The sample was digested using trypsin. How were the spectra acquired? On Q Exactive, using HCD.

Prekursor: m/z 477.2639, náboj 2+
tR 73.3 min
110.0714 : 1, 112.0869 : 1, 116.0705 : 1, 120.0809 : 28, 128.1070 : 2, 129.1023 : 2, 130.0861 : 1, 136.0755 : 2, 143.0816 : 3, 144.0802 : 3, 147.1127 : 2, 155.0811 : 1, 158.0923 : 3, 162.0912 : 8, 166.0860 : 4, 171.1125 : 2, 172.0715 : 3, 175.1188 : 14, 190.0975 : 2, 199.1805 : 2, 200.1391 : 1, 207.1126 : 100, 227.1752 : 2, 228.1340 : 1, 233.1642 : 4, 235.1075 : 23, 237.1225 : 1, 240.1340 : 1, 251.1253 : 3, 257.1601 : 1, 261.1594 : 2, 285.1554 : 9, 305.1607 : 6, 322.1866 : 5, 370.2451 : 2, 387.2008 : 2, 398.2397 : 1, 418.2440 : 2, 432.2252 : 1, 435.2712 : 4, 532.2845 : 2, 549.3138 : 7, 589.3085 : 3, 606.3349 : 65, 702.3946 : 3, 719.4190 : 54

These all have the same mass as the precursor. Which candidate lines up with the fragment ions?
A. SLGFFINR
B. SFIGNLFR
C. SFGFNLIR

It is B, SFIGNLFR. How many b and y ions does each candidate match? 2 for A, 7 for B and 3 for C.

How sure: 99%
Fragment matches: 112.0869 immonium R-NH3 | 120.0809 immonium F | 158.0923 y1-NH3 | 171.1125 IG internal | 172.0715 GN internal | 175.1188 y1 | 200.1391 NL-CO internal | 207.1126 a2 | 228.1340 NL internal | 233.1642 FI-CO internal | 235.1075 b2 | 261.1594 FI internal | 285.1554 IGN internal | 305.1607 y2-NH3 | 322.1866 y2 | 387.2008 b4-H2O | 398.2397 IGNL internal | 418.2440 y3-NH3 | 432.2252 FIGN internal | 435.2712 y3 | 532.2845 y4-NH3 | 549.3138 y4 | 589.3085 y5-NH3 | 606.3349 y5 | 702.3946 y6-NH3 | 719.4190 y6